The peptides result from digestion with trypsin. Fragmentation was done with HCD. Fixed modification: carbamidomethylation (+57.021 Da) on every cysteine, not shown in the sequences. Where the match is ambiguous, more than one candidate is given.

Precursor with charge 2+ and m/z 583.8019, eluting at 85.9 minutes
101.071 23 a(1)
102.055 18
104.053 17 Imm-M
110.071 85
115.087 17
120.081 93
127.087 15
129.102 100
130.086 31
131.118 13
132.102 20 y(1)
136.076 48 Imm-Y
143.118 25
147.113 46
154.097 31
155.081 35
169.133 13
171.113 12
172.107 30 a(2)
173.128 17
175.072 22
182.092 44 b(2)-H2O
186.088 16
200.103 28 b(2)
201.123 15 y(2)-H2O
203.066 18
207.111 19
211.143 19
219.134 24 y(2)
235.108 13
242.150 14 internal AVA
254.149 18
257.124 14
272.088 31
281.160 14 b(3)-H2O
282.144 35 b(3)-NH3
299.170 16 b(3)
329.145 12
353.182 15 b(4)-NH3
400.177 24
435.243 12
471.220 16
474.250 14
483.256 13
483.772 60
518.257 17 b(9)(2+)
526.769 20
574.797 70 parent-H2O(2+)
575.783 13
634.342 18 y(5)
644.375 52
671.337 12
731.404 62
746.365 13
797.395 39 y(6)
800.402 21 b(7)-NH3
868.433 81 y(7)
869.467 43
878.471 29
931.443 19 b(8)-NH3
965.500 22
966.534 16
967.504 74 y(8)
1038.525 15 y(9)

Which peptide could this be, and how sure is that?
QAVAYRQMSL - 99%

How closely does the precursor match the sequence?
Referenced to the computed m/z of 583.8030, the error is -1.8 ppm.

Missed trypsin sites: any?
The peptide has 1, after R6.

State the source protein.
ATP synthase F(1) complex subunit alpha, mitochondrial (ATP5F1A, P25705), residues 317 to 326.